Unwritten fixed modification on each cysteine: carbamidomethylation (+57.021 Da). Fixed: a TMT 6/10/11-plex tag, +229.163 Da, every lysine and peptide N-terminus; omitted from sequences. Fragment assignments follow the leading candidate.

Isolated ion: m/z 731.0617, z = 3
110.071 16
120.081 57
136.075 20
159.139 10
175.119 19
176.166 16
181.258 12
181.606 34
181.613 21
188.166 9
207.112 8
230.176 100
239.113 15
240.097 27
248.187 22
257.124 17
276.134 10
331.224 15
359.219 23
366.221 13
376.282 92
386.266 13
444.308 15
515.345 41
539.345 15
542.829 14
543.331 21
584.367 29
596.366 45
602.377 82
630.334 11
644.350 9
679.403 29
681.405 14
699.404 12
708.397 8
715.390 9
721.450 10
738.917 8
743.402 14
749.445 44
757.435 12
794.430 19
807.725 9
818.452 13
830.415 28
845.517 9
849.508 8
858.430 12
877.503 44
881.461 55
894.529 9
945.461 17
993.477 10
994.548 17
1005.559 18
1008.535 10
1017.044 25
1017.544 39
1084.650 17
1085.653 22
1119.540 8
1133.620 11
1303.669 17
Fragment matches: 120.081: imm F, 136.075: imm Y, 257.124: int(QQ), 276.134: int(FQ), 331.224: b1, 376.282: y1, 444.308: b2, 515.345: b3, 539.345: y2, 584.367: b4-H2O, 596.366: y3, 602.377: b4, 679.403: y4-CH4SO, 721.450: a5, 743.402: y4, 749.445: b5, 794.430: y5-CH4SO, 830.415: y12-NH3++, 849.508: a6, 858.430: y5, 877.503: b6, 881.461: y6-CH4SO, 945.461: y6, 994.548: y7-CH4SO, 1005.559: b7, 1133.620: b8
Possible sequences:
  TIASFQQQLSDM(ox)GYK: 99%
Modified residues: oxidation on M12 | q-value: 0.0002 | Organism: Escherichia coli | Neutral mass: 2190.163 Da | Order not fixed by the main ion series: none

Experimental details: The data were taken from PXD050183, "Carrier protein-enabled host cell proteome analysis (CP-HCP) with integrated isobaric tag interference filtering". Sampled organism(s): Escherichia coli. The sample: strain: DH5-alpha; material: cell lysate digest; medium: LB broth. The sample was digested using trypsin. The instrument was Orbitrap Fusion, and the fragmentation method was HCD.